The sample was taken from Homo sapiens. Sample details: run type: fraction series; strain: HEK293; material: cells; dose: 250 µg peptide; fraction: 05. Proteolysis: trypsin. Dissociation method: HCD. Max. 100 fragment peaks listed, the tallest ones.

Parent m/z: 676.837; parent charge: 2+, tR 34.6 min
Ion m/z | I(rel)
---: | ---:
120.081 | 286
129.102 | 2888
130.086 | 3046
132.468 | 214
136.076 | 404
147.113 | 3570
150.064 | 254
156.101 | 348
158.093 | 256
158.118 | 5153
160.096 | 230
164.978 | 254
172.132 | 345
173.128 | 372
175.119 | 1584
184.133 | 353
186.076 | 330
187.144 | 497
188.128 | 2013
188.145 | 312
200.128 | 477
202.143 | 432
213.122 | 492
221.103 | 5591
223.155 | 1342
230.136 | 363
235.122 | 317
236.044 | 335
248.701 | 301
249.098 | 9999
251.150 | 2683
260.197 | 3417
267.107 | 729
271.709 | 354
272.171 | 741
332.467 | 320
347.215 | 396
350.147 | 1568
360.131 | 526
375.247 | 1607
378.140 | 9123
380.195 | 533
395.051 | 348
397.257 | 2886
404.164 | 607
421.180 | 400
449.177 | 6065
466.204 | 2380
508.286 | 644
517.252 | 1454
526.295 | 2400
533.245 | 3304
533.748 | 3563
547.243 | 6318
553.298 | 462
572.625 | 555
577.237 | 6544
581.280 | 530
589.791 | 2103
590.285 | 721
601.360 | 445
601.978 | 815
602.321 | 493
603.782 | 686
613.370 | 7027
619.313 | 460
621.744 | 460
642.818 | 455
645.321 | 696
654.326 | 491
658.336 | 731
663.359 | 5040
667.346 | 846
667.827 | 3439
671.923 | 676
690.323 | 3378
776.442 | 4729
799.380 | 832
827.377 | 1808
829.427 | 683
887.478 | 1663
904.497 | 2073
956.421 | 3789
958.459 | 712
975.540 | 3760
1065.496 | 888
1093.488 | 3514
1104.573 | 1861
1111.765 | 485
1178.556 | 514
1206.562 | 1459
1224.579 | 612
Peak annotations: 147.11 is y1 +K | 260.20 is y2 +I | 397.26 is y3 +H | 526.30 is y4 +E | 663.36 is y5 +H | 776.44 is y6 +L | 904.50 is y7 +Q | 975.54 is y8 +A | 1104.57 is y9 +E | 249.10 is b2 +(pyro)-QH | 378.14 is b3 +E | 449.18 is b4 +A | 577.24 is b5 +Q | 690.32 is b6 +L | 827.38 is b7 +H | 956.42 is b8 +E | 1093.49 is b9 +H | 547.24 is b9²⁺ | 1206.56 is b10 +I | 603.78 is b10²⁺ | 129.10 is y1-H2O | 130.09 is y1-NH3 | 508.29 is y4-H2O | 887.48 is y7-NH3 | 360.13 is b3-H2O | 221.10 is a2 | 350.15 is a3 | 421.18 is a4 | 799.38 is a7 | 667.83 is precursor-H2O²⁺ | 223.16 is int LH-CO | 251.15 is int LH | 267.11 is int HE | 380.20 is int LHE | 404.16 is int HEH | 466.20 is int HEAQ | 517.25 is int LHEH
Top candidate: (pyro)-QHEAQLHEHIK
Probability correct: 99%
Formula: C59H89N19O18
Calculated mass: 1351.6633 Da
Intensity explained: 70%
Cleavages seen: 9 of 10
Order not shown by the fragments: Q1-H2